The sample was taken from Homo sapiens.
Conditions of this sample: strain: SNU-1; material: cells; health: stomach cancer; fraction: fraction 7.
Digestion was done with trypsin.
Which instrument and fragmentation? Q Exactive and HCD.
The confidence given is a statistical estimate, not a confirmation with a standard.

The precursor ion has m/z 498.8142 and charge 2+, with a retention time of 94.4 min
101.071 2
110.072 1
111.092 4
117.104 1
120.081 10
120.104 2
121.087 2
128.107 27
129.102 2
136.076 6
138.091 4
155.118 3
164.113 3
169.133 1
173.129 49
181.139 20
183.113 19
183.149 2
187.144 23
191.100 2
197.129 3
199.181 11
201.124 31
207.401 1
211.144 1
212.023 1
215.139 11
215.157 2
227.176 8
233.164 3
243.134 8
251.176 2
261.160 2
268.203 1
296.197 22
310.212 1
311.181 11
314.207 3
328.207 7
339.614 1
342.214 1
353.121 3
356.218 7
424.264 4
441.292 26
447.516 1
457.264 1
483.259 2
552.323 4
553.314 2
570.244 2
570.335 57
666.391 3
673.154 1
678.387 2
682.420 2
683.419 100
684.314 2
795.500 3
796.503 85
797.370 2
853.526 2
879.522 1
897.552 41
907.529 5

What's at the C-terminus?
Arginine [R].

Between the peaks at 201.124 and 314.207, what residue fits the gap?
Peak-to-peak difference 113.083; matches leucine or isoleucine (L/I), residue mass 113.084.

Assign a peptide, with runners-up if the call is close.
VTILELFR(+6) (very strong)

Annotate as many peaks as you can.
181.139: y1+ +R(+6), 328.207: y2+ +F, 441.292: y3+ +L, 570.335: y4+ +E, 683.419: y5+ +L, 342.214: y5++, 796.503: y6+ +I, 897.552: y7+ +T, 201.124: b2+ +VT, 314.207: b3+ +I, 164.113: y1-NH3+, 311.181: y2-NH3+, 424.264: y3-NH3+, 552.323: y4-H2O+, 666.391: y5-NH3+, 183.113: b2-H2O+, 296.197: b3-H2O+, 173.129: a2+, 187.144: TI-CO internal, 197.129: TI-H2O internal, 199.181: IL-CO internal, 215.139: TI internal, 227.176: IL internal, 233.164: LF-CO internal, 243.134: LE internal, 261.160: LF internal, 356.218: ILE internal, 457.264: TILE internal, 120.081: immonium F

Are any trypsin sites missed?
Missed sites: 0.